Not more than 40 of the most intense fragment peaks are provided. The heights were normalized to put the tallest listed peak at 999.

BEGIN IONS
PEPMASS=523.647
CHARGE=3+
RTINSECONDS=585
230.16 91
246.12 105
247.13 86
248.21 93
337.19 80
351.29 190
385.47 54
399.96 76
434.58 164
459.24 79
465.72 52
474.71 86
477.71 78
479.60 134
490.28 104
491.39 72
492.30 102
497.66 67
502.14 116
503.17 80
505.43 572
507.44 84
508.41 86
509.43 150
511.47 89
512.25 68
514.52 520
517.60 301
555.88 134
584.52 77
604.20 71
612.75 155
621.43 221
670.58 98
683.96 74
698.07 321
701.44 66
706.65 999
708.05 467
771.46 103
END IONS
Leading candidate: (tmt)-K(tmt)GGPPSQGGK(ac)R
How sure: very strong, 99%
Modified residues: a TMT 6/10/11-plex tag on the N-terminus, a TMT 6/10/11-plex tag on K1 and acetylation on K10 | Theoretical neutral mass: 1567.9200 Da | Explained intensity: 27% | Backbone bonds with an ion: 6 of 10 | Organism: Homo sapiens | Measured neutral mass: 1567.919 Da | Order taken from the database: K1-G3, P5-Q7
Fragment annotation: y4++ 230.16, b3++ 351.29, b4++ 399.96, y8++ 434.58, y4 459.24, precursor-H2O+++ 517.60, b7++ 555.88, b8++ 584.52, b9++ 612.75, b10++ 698.07, b3 701.44, y7 771.46

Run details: organism=Homo sapiens. Experimental condition: material: cells; health: high grade serous ovarian cancer; extract: acetyl-lysine peptide enrichment (acetylome); multiplexed conditions: cell line pairs (platinum-sensitive and resistant), carboplatin 8 h, 24 h or vehicle, plus bridge channel. The peptides come from proteins digested with trypsin. Measured on Orbitrap Fusion (CID). Low-resolution MS/MS; allow 0.5 m/z on fragment masses.